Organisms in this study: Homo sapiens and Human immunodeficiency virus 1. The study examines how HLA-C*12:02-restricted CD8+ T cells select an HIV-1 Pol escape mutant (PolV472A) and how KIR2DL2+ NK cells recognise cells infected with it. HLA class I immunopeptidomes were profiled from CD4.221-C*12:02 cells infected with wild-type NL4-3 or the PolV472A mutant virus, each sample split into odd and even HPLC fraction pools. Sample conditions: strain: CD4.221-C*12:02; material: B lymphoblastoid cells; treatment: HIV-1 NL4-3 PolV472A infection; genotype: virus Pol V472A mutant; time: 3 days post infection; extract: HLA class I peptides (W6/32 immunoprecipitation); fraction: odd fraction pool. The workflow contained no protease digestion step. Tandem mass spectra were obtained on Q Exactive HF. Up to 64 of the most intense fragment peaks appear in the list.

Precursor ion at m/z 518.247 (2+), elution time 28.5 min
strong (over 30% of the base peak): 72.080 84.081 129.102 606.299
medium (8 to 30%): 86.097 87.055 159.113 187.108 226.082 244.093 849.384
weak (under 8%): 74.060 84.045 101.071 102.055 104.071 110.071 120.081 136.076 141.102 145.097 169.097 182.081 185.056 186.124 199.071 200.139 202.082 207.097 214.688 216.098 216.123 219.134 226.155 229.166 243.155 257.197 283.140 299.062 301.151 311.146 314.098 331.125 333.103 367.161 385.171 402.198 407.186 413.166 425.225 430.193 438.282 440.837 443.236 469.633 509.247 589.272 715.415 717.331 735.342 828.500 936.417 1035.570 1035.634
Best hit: VSNEPGNRY (near certain)
PTMs: none | Formula: C43H66N14O16 | Monoisotopic mass: 1034.4781 Da | Explained intensity: 60% | Stretches of unproven order: G6-R8
Peak labels:
72.08: imm V
84.05: imm E-H2O
87.06: imm N
102.06: imm E
136.08: imm Y
159.11: a2+
169.10: b2-H2O+
182.08: y1+
187.11: b2+
202.08: int. SN
216.10: int. NE-CO
226.08: int. NE-H2O
244.09: int. NE
283.14: b3-H2O+
301.15: b3+
331.13: int. SNE
402.20: a4+
413.17: b4-NH3+
425.23: int. PGNR
430.19: b4+
509.25: y4+
589.27: y5-NH3+
606.30: y5+
717.33: y6-H2O+
735.34: y6+
849.38: y7+
936.42: y8+